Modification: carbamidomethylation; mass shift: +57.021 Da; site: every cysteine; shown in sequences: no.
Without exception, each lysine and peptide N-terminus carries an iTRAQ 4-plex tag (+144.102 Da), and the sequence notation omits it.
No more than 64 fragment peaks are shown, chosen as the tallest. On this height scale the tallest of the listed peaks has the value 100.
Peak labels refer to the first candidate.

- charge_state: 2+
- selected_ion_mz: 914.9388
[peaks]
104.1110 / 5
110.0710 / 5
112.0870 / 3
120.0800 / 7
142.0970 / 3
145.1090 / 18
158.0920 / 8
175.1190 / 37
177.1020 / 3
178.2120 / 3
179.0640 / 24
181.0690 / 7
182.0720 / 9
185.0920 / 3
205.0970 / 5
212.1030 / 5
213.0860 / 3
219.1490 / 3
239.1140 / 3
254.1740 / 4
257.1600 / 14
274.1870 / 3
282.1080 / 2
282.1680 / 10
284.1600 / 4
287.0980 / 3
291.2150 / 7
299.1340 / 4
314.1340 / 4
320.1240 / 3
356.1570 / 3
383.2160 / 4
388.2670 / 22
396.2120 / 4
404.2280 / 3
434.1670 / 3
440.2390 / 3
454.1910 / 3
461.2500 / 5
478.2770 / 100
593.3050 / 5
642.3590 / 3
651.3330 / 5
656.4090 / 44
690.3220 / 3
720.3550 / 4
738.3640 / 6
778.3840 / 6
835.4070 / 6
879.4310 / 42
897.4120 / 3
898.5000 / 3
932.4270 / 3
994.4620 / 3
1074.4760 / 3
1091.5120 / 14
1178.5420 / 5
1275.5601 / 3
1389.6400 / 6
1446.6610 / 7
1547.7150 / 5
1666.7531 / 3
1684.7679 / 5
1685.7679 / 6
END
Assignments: 175.1190 y(1) +R, 274.1870 y(2) +V, 478.2770 y(4) +GF, 593.3050 y(5) +D, 778.3840 y(7) +AN, 879.4310 y(8) +T, 994.4620 y(9) +D, 1091.5120 y(10) +P, 1178.5420 y(11) +S, 1389.6400 y(13) +PN, 1446.6610 y(14) +G, 1547.7150 y(15) +T, 282.1680 b(1) +H, 383.2160 b(2) +T, 440.2390 b(3) +G, 651.3330 b(5) +PN, 738.3640 b(6) +S, 158.0920 y(1)-NH3, 257.1600 y(2)-NH3, 404.2280 y(3)-NH3, 461.2500 y(4)-NH3, 690.3220 y(6)-NH3, 1074.4760 y(10)-NH3, 1275.5601 y(12)-NH3, 720.3550 b(6)-H2O, 932.4270 b(8)-H2O, 254.1740 a(1), 177.1020 GF-CO internal, 185.0920 SP internal, 205.0970 GF internal, 212.1030 PN internal, 213.0860 PD internal, 287.0980 NDG internal, 299.1340 PNS internal, 314.1340 PDT internal, 320.1240 DGF internal, 356.1570 GPNS internal, 434.1670 NDGF internal, 110.0710 immonium H, 112.0870 immonium R-NH3, 120.0800 immonium F, 145.1090 tag ion
Top hit: HTGPNSPDTANDGFVR 99%
Molecular formula: C74[13C]3H117N24[15N]O27 | Calculated mass: 1827.8622 Da | Cleavages seen: 12 of 15 | Measured neutral mass: 1827.863 Da

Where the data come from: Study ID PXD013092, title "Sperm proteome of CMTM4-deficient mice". Organism of origin: Mus musculus. Sample details: material: sperm; itraq mix: Cmtm4 knockout and wild type. The peptides come from proteins digested with trypsin. Spectra from Q Exactive.